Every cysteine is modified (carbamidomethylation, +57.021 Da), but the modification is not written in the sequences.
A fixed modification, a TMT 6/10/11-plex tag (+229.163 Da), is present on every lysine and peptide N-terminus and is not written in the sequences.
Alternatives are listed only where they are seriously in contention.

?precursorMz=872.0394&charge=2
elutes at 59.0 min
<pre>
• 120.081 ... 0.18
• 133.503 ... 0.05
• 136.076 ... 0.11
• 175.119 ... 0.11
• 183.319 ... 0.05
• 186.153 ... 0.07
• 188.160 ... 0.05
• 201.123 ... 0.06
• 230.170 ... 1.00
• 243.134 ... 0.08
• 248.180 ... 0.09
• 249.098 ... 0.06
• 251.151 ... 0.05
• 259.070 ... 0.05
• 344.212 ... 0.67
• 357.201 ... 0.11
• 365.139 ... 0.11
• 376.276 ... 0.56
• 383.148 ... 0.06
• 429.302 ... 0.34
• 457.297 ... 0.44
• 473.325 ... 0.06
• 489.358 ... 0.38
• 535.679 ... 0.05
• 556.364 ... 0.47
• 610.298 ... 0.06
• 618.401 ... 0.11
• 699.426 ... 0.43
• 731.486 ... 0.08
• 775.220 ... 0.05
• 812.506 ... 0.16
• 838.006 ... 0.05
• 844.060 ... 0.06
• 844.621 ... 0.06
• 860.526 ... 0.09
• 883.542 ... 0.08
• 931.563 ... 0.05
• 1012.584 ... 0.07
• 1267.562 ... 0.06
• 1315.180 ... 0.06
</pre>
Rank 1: NLIELAELELK
Certainty: 99%
Chemical formula: C74[13C]8H141N15[15N]2O23
Calculated mass: 1742.0595 Da
Precursor error: +2.7 ppm
Explained intensity: 67%
Backbone bonds with an ion: 9 of 10
Source protein: Sorting nexin-32 (Snx32, Q80ZJ7)
Order not fixed by the main ion series: I3-E4
Annotated peaks: intact tag at 230.170, internal IE at 243.134, b1 at 344.212, y1 at 376.276, a2 at 429.302, b2 at 457.297, y2 at 489.358, y3 at 618.401, b4 at 699.426, y4 at 731.486, b5 at 812.506, y5 at 860.526, b6 at 883.542, y6 at 931.563, b7 at 1012.584

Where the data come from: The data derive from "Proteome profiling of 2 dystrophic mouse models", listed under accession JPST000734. Sample origin: Mus musculus. Experimental condition: strain: C57BL/6 background; material: tibialis anterior muscle; health: mixed: healthy and Duchenne muscular dystrophy models; multiplexed genotypes: wild type, mdx, mdx52 (3 mice each); fraction: IEF fraction 59. Cleavage enzyme: trypsin. Mass spectrometer: Q Exactive. Fragmentation method: HCD.